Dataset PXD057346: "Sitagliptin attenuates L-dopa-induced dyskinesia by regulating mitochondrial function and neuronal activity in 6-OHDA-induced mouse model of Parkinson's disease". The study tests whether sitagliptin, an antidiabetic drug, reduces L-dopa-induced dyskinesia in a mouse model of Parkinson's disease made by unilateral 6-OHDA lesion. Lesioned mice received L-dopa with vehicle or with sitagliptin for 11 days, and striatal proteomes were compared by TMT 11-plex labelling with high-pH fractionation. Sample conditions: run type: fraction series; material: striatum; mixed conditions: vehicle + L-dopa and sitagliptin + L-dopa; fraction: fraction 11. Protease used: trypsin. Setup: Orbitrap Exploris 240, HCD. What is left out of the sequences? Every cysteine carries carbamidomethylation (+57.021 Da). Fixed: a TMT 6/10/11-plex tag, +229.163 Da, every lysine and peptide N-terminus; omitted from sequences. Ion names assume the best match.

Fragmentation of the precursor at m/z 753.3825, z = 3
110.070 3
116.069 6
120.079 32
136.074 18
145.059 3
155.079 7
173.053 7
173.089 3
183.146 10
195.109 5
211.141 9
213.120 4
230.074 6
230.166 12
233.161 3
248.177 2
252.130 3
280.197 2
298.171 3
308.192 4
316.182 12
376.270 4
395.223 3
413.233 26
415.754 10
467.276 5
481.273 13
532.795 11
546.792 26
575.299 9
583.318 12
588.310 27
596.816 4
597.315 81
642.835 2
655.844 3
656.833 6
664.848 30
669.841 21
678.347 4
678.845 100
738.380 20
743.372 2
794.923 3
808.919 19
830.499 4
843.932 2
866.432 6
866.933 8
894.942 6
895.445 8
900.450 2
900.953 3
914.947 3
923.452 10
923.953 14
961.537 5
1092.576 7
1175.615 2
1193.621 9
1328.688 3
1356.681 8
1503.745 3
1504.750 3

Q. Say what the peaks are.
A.
b8++ 678.85
b7++ 597.32
Imm-F 120.08
b7-H2O++ 588.31
b6++ 546.79
y4+ 413.23
b8-H2O++ 669.84
b10++ 808.92
Imm-Y 136.07
b13++ isotope 923.95
b5++ 481.27
y3+ 316.18
intact tag 230.17
b13++ 923.45
internal PL-CO 183.15
b4++ 415.75
internal PL 211.14
b7+ 1193.62
b12++ isotope 895.45
b11++ isotope 866.93
b8+ 1356.68
internal GP 155.08
internal N[+0.9840]G 173.05
b6+ 1092.58
b12++ 894.94
b11++ 866.43
internal N[+0.9840]GG 230.07
internal PP 195.11
b5+ 961.54
b4+ 830.50
internal PPL 308.19
y4-H2O+ 395.22
internal GPP 252.13
y3-H2O+ 298.17
b13-NH3++ 914.95
internal N[+0.9840]G-CO 145.06
a8+ 1328.69
b9+ isotope 1504.75
b9+ 1503.75
b7-H2O+ 1175.62
b9-H2O++ 743.37

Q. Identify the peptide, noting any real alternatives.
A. GKGEMMTYFLN[+0.9840]GGPPLS
Match probability: 0.99

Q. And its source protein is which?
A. Adenylate cyclase type 5 (Adcy5, P84309), residues 1246 to 1262.

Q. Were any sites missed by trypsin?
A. 1, located after K2.

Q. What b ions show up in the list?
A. b4, b5, b6, b7, b8, b9, b10, b11, b12 and b13.